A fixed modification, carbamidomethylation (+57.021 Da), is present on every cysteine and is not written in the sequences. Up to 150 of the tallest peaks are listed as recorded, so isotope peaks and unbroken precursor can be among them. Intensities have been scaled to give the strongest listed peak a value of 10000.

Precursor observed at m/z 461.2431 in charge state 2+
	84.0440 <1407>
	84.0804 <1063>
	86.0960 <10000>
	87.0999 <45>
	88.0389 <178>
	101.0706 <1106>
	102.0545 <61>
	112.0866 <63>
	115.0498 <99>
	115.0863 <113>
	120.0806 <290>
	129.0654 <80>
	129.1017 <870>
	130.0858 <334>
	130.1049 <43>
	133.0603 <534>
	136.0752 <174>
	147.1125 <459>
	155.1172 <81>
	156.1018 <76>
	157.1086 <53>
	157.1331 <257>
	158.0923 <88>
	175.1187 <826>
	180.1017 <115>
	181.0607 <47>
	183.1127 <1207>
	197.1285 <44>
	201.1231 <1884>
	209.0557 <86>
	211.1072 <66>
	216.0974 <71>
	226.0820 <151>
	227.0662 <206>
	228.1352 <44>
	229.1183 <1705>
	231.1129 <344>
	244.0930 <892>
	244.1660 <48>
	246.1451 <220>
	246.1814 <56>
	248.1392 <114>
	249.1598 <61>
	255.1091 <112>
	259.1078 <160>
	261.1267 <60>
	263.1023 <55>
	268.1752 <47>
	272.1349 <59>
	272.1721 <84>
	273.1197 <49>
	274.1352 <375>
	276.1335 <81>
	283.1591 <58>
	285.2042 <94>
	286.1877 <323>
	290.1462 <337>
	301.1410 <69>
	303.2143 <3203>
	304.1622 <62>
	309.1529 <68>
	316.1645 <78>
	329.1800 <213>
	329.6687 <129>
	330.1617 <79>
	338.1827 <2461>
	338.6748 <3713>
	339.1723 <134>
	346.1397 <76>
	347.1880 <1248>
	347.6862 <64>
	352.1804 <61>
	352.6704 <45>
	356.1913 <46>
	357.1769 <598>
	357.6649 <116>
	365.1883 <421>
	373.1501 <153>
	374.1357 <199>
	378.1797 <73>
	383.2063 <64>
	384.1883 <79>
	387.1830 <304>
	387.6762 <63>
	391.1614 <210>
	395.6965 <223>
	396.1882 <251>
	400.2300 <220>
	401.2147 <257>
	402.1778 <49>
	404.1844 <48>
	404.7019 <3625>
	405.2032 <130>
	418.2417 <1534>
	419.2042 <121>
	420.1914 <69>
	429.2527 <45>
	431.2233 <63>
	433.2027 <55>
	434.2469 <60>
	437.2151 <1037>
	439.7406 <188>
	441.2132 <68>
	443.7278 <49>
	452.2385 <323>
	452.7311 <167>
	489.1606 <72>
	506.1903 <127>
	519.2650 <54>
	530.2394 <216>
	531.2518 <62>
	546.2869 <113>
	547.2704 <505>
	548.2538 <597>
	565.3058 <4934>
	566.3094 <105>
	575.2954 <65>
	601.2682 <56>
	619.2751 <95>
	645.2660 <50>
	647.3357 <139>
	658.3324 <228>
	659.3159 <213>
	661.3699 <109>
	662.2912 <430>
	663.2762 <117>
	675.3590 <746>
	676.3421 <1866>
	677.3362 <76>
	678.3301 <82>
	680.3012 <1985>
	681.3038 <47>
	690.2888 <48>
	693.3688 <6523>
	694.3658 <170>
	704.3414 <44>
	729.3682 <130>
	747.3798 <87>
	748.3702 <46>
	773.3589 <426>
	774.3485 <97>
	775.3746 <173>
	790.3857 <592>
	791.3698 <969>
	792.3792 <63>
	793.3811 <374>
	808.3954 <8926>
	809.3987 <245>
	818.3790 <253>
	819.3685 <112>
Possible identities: {"IDQFDRK": "99%"}
Mods: none; Calculated monoisotopic mass: 920.4716 Da; Precursor mass error: +0.1 ppm; Explained intensity: 79%
Identified fragments:
84.0440	Imm-Q-NH3
84.0804	Imm-K-NH3
86.0960	Imm-L/I
87.0999	Imm-L/I 13C
88.0389	Imm-D
101.0706	Imm-Q
112.0866	Imm-R-NH3
120.0806	Imm-F
129.1017	y1-H2O
130.0858	y1-NH3
130.1049	y1-H2O 13C
147.1125	y1
201.1231	a2
211.1072	b2-H2O
216.0974	internal DQ-CO
229.1183	b2
244.0930	internal DQ
248.1392	internal QF-CO
263.1023	internal FD
272.1349	internal DR
276.1335	internal QF
283.1591	y4 2+
285.2042	y2-H2O
286.1877	y2-NH3
303.2143	y2
329.1800	a3
338.1827	y5-H2O 2+
338.6748	y5-NH3 2+
347.1880	y5 2+
347.6862	y5 2+ 13C
357.1769	b3
391.1614	internal DQF
395.6965	y6-H2O 2+
396.1882	y6-NH3 2+
400.2300	y3-H2O
401.2147	y3-NH3
404.7019	y6 2+
405.2032	y6 2+ 13C
418.2417	y3
419.2042	internal FDR
452.2385	p-H2O 2+
452.7311	p-NH3 2+
506.1903	internal DQFD
565.3058	y4
566.3094	y4 13C
601.2682	b5-H2O
619.2751	b5
675.3590	y5-H2O
676.3421	y5-NH3
693.3688	y5
694.3658	y5 13C
747.3798	a6
775.3746	b6
790.3857	y6-H2O
791.3698	y6-NH3
792.3792	y6-NH3 13C
808.3954	y6
809.3987	y6 13C

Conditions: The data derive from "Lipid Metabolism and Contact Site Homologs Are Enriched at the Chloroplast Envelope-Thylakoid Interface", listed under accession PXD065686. The sample under study is from Lathyrus oleraceus. Conditions of this sample: material: chloroplast membrane fraction; extract: sucrose gradient membrane fraction, in-gel tryptic digest. The digestion used trypsin. Recorded on Orbitrap Eclipse.